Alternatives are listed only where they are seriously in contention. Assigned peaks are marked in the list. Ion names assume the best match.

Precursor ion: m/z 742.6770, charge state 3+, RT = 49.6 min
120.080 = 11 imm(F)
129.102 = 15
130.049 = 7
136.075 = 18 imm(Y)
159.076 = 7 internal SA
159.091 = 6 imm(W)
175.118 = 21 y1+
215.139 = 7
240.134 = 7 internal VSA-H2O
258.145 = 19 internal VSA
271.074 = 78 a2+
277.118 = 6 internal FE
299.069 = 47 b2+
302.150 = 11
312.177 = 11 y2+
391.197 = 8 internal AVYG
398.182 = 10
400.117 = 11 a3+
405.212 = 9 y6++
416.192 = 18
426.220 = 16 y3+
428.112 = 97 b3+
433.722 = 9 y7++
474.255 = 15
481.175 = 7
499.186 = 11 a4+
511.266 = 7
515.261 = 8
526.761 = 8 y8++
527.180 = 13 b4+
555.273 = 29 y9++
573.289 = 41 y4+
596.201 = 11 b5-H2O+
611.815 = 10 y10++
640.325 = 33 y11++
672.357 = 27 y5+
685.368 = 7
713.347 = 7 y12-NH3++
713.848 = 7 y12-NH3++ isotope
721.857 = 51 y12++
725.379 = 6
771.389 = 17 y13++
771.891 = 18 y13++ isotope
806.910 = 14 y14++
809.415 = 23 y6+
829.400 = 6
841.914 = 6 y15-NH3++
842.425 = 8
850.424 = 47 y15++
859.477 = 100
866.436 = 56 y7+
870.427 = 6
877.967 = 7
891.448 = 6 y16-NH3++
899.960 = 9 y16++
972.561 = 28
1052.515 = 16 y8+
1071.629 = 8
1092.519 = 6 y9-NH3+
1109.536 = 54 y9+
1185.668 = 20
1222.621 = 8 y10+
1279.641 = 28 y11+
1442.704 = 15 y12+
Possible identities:
#1 C[Trioxidation]FEVSAVYGLGWGHVFNHR | probable, 85%
#2 something unlisted | outside chance, 15%
Mass error: -0.9 ppm | Explained intensity: 76% | Neutral mass: 2225.009 Da | Order not shown by the fragments: C1-F2

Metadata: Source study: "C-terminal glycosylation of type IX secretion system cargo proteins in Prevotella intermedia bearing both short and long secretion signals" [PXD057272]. The sample derives from Prevotella intermedia ATCC 25611 = DSM 20706. Protease: trypsin. Mass spectrometer used: Orbitrap Fusion Lumos.